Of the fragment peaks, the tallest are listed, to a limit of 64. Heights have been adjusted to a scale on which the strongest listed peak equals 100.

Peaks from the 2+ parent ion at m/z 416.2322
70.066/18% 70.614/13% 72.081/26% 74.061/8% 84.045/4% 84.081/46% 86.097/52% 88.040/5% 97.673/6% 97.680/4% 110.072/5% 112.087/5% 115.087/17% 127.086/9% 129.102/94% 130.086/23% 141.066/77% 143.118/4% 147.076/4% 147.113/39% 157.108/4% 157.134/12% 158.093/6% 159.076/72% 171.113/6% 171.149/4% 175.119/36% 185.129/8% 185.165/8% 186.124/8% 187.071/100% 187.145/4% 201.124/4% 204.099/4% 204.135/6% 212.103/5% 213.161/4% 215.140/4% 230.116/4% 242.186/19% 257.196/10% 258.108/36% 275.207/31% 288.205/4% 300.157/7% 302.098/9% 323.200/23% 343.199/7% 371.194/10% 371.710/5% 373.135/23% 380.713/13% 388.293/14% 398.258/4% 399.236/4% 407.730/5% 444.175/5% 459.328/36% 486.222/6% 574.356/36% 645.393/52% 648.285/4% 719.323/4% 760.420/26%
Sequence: ADADALKK
Estimated probability: 99%
Precursor error: +0.1 ppm; Cleavages seen: 7 of 7; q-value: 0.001
Ion assignments: b2 (187.07); y1-H2O (129.10); a2 (159.08); y6 (645.39); imm(L/I) (86.10); imm(K-NH3) (84.08); y1 (147.11); y5 (574.36); y4 (459.33); b3 (258.11); y2 (275.21); y7 (760.42); y6^2 (323.20); y1-NH3 (130.09); b4 (373.14); int. LK (242.19); y3 (388.29); y7^2 (380.71); int. AL-CO (157.13); int. ADAL (371.19); y2-H2O (257.20); int. DAD (302.10); int. AL (185.13); int. DAL (300.16); y7-H2O^2 (371.71); b5 (444.18); imm(D) (88.04); a3 (230.12)

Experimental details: Proteolysis was carried out with trypsin. MS instrument: Q Exactive Plus | fragmentation: HCD.